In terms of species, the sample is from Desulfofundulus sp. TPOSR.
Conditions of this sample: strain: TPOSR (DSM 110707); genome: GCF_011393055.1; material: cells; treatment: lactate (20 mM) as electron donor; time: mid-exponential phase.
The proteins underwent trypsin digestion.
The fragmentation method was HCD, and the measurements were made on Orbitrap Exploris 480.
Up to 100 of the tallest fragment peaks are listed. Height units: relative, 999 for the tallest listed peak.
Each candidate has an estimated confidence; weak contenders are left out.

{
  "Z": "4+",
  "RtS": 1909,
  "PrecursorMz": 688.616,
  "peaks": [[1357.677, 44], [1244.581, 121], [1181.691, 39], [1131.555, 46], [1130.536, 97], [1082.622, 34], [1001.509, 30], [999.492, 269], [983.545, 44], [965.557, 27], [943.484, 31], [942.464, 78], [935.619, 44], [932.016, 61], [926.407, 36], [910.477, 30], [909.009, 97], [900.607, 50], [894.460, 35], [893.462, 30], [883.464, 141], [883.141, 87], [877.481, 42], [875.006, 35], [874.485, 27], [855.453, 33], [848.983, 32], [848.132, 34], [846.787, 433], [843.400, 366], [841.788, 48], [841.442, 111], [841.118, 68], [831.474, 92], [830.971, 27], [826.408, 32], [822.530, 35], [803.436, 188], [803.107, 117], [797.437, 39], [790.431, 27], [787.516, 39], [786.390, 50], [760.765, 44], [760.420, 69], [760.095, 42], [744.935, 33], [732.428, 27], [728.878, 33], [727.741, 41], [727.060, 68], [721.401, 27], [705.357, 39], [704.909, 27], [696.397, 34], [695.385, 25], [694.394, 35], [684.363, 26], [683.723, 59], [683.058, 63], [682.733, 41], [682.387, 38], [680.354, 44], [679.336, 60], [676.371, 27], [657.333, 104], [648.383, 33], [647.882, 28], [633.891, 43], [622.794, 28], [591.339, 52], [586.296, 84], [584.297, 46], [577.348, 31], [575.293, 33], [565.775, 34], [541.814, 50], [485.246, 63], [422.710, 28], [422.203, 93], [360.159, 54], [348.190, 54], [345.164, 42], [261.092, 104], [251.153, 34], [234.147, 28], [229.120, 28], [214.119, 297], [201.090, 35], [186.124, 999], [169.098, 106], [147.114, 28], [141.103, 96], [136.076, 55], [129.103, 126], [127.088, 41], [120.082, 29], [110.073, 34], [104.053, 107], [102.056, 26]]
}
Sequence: NVMEVPRLEKVVINMGVGEATHNSK
Match confidence: high
Modifications: none
Chemical formula: C117H199N35O37S2
Monoisotopic mass: 2750.4208 Da
Explained intensity: 60%
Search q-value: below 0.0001
Protein: Large ribosomal subunit protein uL5 (rplE, A0A1M6G908)
Assignments:
- imm. E, 102.056
- imm. M, 104.053
- imm. H, 110.073
- y1-H2O, 129.103
- y1, 147.114
- a2, 186.124
- internal EA, 201.090
- b2, 214.119
- internal EV, 229.120
- y2, 234.147
- internal ME, 261.092
- b3, 345.164
- y3, 348.190
- internal VME, 360.159
- y8 2+, 422.203
- y4, 485.246
- y11 2+, 565.775
- y5, 586.296
- y12 2+, 622.794
- y6, 657.333
- y13 2+, 679.336
- parent-NH3 4+, 684.363
- y20 3+, 727.060
- y14 2+, 728.878
- y21 3+, 760.095
- y7, 786.390
- y22 3+, 803.107
- y22 3+ iso1, 803.436
- y8, 843.400
- y23 3+, 846.787
- y9, 942.464
- b18 2+, 983.545
- y10, 999.492
- y11, 1130.536
- y12, 1244.581
- y13, 1357.677